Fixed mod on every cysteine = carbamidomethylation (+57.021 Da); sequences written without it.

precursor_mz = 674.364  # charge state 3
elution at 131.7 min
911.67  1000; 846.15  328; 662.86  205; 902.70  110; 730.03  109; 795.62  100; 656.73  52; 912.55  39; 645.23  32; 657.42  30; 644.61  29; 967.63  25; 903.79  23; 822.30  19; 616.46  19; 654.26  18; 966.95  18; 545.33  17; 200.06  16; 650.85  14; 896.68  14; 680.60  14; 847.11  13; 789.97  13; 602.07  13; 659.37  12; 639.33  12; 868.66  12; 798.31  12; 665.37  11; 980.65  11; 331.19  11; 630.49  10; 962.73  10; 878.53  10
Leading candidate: AQMTMVQAINDALK[Label:13C(6)15N(2)]TELK[Label:13C(6)15N(2)], strong
Elemental formula: C73[13C]12H149N19[15N]4O28S2
Share of listed intensity explained: 70%
Cleavages seen: 4 of 17
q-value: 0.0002
Fragment matches: 645.23 -> b6-NH3, 730.03 -> y13^2, 795.62 -> y14^2, 846.15 -> y15^2, 902.70 -> y16-H2O^2, 911.67 -> y16^2

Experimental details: organism=Staphylococcus aureus subsp. aureus str. Newman. Proteolytic enzyme: trypsin. Precursor fragmentation: CID. The fragment scans are low resolution (about ±0.5 m/z).